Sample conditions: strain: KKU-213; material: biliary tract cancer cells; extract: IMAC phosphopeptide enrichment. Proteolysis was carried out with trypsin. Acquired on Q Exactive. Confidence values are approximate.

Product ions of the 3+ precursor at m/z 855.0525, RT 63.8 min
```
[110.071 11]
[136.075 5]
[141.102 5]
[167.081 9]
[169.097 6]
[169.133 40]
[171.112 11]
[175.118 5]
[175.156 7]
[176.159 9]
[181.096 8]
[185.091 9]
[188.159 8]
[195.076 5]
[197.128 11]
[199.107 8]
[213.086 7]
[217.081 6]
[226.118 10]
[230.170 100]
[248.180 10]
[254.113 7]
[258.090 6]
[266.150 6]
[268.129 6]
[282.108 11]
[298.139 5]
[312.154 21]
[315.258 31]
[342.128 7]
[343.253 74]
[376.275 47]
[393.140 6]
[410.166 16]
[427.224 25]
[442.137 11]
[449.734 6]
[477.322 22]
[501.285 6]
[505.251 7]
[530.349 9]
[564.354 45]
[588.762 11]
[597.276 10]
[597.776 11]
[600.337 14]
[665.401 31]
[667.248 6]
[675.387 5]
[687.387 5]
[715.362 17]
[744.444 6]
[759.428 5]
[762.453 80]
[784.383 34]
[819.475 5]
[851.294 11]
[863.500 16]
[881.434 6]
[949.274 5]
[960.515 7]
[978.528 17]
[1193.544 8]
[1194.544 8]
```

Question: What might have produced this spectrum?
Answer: (tmt)-IPC(cam)DS(ph)PQS(ph)DPVDTPTSTK(tmt)
Certainty: confident, 99%

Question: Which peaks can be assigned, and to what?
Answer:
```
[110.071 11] unknown
[136.075 5] unknown
[141.102 5] unknown
[167.081 9] unknown
[169.097 6] unknown
[169.133 40] internal-PV-CO
[171.112 11] internal-TP-CO
[175.118 5] unknown
[175.156 7] unknown
[176.159 9] unknown
[181.096 8] internal-TP-H2O
[185.091 9] internal-DP-CO
[188.159 8] unknown
[195.076 5] unknown
[197.128 11] internal-PV
[199.107 8] internal-TP
[213.086 7] internal-DP
[217.081 6] internal-DT
[226.118 10] internal-PQ
[230.170 100] tag ion
[248.180 10] unknown
[254.113 7] unknown
[258.090 6] internal-PC(cam)
[266.150 6] unknown
[268.129 6] unknown
[282.108 11] unknown
[298.139 5] unknown
[312.154 21] internal-DPV
[315.258 31] a(1)+
[342.128 7] unknown
[343.253 74] b(1)+
[376.275 47] y(1)+
[393.140 6] unknown
[410.166 16] unknown
[427.224 25] unknown
[442.137 11] unknown
[449.734 6] unknown
[477.322 22] y(2)+
[501.285 6] unknown
[505.251 7] unknown
[530.349 9] unknown
[564.354 45] y(3)+
[588.762 11] unknown
[597.276 10] unknown
[597.776 11] unknown
[600.337 14] b(3)+
[665.401 31] y(4)+
[667.248 6] unknown
[675.387 5] unknown
[687.387 5] unknown
[715.362 17] b(4)+
[744.444 6] y(5)-H2O+
[759.428 5] unknown
[762.453 80] y(5)+
[784.383 34] b(5)-H3PO4+
[819.475 5] unknown
[851.294 11] unknown
[863.500 16] y(6)+
[881.434 6] b(6)-H3PO4+
[949.274 5] unknown
[960.515 7] y(7)-H2O+
[978.528 17] y(7)+
[1193.544 8] unknown
[1194.544 8] unknown
```